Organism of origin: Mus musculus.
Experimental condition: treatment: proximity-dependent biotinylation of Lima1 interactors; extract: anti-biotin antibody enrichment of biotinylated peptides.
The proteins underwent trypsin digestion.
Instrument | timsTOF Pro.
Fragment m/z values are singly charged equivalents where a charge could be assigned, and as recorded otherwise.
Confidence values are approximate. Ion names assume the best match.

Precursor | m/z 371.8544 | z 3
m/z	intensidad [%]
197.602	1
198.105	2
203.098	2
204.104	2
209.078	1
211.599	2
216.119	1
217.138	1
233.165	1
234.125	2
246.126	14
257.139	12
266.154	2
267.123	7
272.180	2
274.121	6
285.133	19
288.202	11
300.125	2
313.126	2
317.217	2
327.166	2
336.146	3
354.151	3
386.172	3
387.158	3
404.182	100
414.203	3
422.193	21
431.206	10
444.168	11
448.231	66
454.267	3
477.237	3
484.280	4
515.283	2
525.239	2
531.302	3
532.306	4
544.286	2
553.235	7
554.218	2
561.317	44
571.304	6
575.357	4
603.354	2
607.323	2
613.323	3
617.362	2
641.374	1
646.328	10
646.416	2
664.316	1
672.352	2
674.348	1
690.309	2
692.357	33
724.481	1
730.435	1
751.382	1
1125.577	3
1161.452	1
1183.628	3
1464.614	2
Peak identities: 211.599 b3^2+, 246.126 int IC[+57.0215]-CO, 257.139 a2, 267.123 b2-H2O, 274.121 int IC[+57.0215], 285.133 b2, 288.202 y2, 404.182 b3-H2O, 422.193 b3, 431.206 y3-NH3, 448.231 y3, 525.239 a4, 544.286 y4-NH3, 553.235 b4, 561.317 y4, 692.357 y5
Hits:
  HFHMIC[+57.0215]IR [0.99]
PTMs: carbamidomethylation on C6 | Monoisotopic mass: 1112.5372 Da | Precursor mass error: +3.8 ppm | Backbone bonds with an ion: 5 of 7 | Protein: MRG/MORF4L-binding protein (Mrgbp, Q9DAT2) | Protein positions: 54-61 | Protein's organism: Mus musculus | Precursor neutral mass: 1112.541 Da | Order taken from the database: H1-F2, I7-R8